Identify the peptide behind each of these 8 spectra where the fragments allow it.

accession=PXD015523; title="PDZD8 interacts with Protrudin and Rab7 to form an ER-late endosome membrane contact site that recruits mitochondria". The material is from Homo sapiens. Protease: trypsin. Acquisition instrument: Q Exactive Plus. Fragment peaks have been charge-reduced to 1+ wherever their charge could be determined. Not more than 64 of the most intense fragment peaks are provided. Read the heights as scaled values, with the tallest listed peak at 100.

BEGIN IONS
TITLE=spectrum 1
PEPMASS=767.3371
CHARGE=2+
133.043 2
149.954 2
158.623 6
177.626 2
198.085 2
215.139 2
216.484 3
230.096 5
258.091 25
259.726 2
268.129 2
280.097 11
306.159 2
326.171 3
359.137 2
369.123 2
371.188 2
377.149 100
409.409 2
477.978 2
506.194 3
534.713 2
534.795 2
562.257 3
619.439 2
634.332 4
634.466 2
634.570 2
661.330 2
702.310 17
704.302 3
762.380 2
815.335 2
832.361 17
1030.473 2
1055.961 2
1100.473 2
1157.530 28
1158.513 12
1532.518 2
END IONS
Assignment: NKNTMN(+0.98)GAPVEPC(+57.02)T, probability 65%; N(+0.98)KNTMNGAPVEPC(+57.02)T, probability 15%; NKN(+0.98)TMNGAPVEPC(+57.02)T, probability 10%
The peaks do not settle the modification site.
Peak annotations under the best match: 133.043 [imm(C(cam))]; 230.096 [int(PC(+57.02)-CO)]; 258.091 [int(PC(+57.02))]; 280.097 [y2]; 326.171 [int(PVE)]; 359.137 [y3-H2O]; 377.149 [y3]; 506.194 [y4]; 702.310 [y6]; 704.302 [b6]; 815.335 [b8-NH3]; 832.361 [b8]; 1157.530 [b11]

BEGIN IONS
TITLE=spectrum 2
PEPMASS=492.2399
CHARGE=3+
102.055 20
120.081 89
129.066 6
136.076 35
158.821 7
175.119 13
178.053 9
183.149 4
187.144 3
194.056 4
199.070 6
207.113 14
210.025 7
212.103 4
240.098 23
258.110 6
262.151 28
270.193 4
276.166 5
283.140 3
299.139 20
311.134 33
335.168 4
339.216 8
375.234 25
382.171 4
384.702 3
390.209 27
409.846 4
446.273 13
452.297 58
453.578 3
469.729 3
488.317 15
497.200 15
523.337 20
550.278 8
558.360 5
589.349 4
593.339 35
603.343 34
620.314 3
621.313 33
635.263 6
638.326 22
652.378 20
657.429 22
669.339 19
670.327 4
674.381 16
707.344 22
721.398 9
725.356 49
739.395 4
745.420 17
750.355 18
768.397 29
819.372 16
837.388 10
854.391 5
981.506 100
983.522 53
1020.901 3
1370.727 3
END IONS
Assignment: RLS(+79.97)LAESFTNTR, probability 98%
Modified residues: phosphorylation on S3; Share of listed intensity explained: 40%; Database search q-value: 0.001
Peak annotations: 102.055 [imm(E)]; 120.081 [imm(F)]; 175.119 [y1]; 270.193 [b2]; 276.166 [y2]; 339.216 [b3-H3PO4]; 390.209 [y3]; 452.297 [b4-H3PO4]; 523.337 [b5-H3PO4]; 550.278 [b4]; 620.314 [y5-H2O]; 621.313 [b5]; 638.326 [y5]; 652.378 [b6-H3PO4]; 707.344 [y6-H2O]; 725.356 [y6]; 750.355 [b6]; 819.372 [b7-H2O]; 837.388 [b7]

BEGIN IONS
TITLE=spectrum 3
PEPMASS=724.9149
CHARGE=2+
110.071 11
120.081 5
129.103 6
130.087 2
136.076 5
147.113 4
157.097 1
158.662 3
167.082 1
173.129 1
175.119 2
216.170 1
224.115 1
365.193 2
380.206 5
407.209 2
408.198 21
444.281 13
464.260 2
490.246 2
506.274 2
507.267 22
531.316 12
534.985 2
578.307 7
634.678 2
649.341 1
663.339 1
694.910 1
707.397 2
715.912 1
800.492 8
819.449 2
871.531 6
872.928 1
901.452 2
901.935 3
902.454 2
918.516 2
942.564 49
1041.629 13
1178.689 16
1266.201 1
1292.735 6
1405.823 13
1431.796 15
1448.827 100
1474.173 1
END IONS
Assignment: (+43.01)-LNHVAAGLVSPSLK, probability 85%
Modified residues: carbamylation on the N-terminus; Share of listed intensity explained: 81%; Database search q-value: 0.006
Peak annotations: 110.071 [imm(H)]; 129.103 [a1]; 130.087 [y1-NH3]; 147.113 [y1]; 157.097 [b1]; 380.206 [a3]; 408.198 [b3]; 444.281 [y4]; 490.246 [b4-NH3]; 507.267 [b4]; 531.316 [y5]; 578.307 [b5]; 649.341 [b6]; 715.912 [p-H2O^2]; 800.492 [y8]; 819.449 [b8]; 871.531 [y9]; 918.516 [b9]; 942.564 [y10]; 1041.629 [y11]; 1178.689 [y12]; 1292.735 [y13]; 1448.827 [p]

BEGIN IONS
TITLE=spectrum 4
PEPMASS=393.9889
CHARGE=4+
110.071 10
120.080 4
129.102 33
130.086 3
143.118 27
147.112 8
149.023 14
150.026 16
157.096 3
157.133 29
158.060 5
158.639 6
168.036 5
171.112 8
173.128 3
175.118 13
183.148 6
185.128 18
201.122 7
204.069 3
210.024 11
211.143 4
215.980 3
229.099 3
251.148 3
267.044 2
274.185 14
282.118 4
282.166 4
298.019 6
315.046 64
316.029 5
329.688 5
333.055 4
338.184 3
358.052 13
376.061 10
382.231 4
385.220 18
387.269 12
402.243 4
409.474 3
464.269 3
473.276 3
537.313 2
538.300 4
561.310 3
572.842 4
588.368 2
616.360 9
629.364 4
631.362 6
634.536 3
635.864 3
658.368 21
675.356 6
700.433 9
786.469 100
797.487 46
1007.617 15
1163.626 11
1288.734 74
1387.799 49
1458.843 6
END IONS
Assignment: LAVGSHPLPPKIQSK as its M+1 isotope, probability 99%
Modified residues: none; Share of listed intensity explained: 53%; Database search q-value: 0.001
Peak annotations: 110.071 [imm(H)]; 129.102 [y1-H2O]; 130.086 [y1-NH3]; 147.112 [y1]; 157.133 [a2]; 185.128 [b2]; 282.118 [int(GSH)]; 382.231 [y10^3]; 572.842 [y10^2]; 616.360 [y11^2]; 635.864 [y12-H2O^2]; 700.433 [y6]; 786.469 [p^2]; 797.487 [y7]; 1007.617 [y9]; 1288.734 [y12]; 1387.799 [y13]; 1458.843 [y14]

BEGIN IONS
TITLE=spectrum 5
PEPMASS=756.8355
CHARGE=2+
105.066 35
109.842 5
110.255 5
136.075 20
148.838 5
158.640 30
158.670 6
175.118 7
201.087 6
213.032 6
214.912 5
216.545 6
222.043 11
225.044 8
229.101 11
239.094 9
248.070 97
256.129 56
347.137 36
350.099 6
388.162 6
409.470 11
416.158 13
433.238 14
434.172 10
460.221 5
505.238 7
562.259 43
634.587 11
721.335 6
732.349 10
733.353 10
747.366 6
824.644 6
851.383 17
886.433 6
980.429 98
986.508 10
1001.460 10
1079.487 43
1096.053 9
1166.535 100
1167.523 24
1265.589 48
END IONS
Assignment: SC(+57.02)VSVEW(+31.99)AEGGATK, probability 40%
Peak annotations: 201.087 [int(AE)]; 248.070 [b2]; 347.137 [b3]; 416.158 [b4-H2O]; 433.238 [y5]; 434.172 [b4]; 851.383 [y8]; 980.429 [y9]; 1079.487 [y10]; 1166.535 [y11]; 1265.589 [y12]

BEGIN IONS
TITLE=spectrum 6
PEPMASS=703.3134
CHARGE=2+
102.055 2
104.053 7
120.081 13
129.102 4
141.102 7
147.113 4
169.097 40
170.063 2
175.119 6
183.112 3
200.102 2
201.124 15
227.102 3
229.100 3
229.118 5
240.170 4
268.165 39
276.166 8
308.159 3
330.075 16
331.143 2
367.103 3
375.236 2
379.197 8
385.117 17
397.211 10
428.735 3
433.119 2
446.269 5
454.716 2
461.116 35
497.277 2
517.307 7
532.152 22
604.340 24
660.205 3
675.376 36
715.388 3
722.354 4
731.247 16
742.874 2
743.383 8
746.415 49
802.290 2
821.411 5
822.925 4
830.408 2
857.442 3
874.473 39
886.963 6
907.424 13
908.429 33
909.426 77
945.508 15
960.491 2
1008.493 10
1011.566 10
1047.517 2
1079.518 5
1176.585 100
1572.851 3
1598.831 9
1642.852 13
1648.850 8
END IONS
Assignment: C(+39.99)GEMAQAASAAVTR, probability 70%
Peak annotations: 102.055 [imm(E)]; 104.053 [imm(M)]; 175.119 [y1]; 276.166 [y2]; 330.075 [b3]; 331.143 [int(MAQ)]; 375.236 [y3]; 428.735 [y9-H2O^2]; 433.119 [a4]; 446.269 [y4]; 461.116 [b4]; 517.307 [y5]; 532.152 [b5]; 604.340 [y6]; 660.205 [b6]; 675.376 [y7]; 731.247 [b7]; 746.415 [y8]; 802.290 [b8]; 857.442 [y9-NH3]; 874.473 [y9]; 945.508 [y10]

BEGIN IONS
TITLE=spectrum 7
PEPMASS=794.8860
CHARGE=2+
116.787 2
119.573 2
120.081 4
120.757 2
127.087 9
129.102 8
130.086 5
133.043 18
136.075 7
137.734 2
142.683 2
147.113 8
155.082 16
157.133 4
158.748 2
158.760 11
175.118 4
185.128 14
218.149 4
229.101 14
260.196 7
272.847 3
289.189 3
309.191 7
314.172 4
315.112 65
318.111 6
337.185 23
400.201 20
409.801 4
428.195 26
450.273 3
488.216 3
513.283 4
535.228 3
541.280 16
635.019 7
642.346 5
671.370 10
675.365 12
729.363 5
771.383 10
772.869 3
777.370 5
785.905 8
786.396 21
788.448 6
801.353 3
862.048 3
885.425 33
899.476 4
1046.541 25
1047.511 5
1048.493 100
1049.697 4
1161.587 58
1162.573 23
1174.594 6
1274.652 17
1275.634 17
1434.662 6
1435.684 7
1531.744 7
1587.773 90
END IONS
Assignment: GPC(+57.02)IIYNEDN(-17.03)GIIK, probability 70%
Peak annotations: 127.087 [a2]; 129.102 [y1-H2O]; 130.086 [y1-NH3]; 133.043 [imm(C(cam))]; 136.075 [imm(Y)]; 147.113 [y1]; 155.082 [b2]; 260.196 [y2]; 315.112 [b3]; 400.201 [a4]; 428.195 [b4]; 513.283 [a5]; 541.280 [b5]; 642.346 [y6]; 771.383 [y7]; 801.353 [b7-NH3]; 885.425 [y8]; 1048.493 [y9]; 1161.587 [y10]; 1274.652 [y11]; 1531.744 [y13]

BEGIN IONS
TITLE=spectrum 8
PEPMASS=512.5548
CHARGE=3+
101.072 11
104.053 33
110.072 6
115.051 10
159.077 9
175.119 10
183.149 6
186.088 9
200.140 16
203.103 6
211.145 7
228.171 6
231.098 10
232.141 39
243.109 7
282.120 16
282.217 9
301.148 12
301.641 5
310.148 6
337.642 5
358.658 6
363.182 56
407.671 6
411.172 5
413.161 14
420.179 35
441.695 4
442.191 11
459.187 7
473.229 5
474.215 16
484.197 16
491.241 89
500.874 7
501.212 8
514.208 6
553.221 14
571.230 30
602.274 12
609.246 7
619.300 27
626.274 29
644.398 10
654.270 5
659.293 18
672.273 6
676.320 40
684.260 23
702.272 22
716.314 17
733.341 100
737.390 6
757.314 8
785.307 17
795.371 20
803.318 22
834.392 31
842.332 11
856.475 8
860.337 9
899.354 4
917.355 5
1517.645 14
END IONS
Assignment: QNLEEDMGQSEQK, probability 45%
Peak annotations: 101.072 [a1]; 104.053 [imm(M)]; 243.109 [b2]; 301.148 [y5-H2O^2]; 301.641 [y5-NH3^2]; 473.229 [y4-H2O]; 474.215 [y4-NH3]; 491.241 [y4]; 602.274 [y5-NH3]; 619.300 [y5]; 659.293 [y6-NH3]; 676.320 [y6]; 842.332 [b7-H2O]; 860.337 [b7]; 899.354 [b8-H2O]; 917.355 [b8]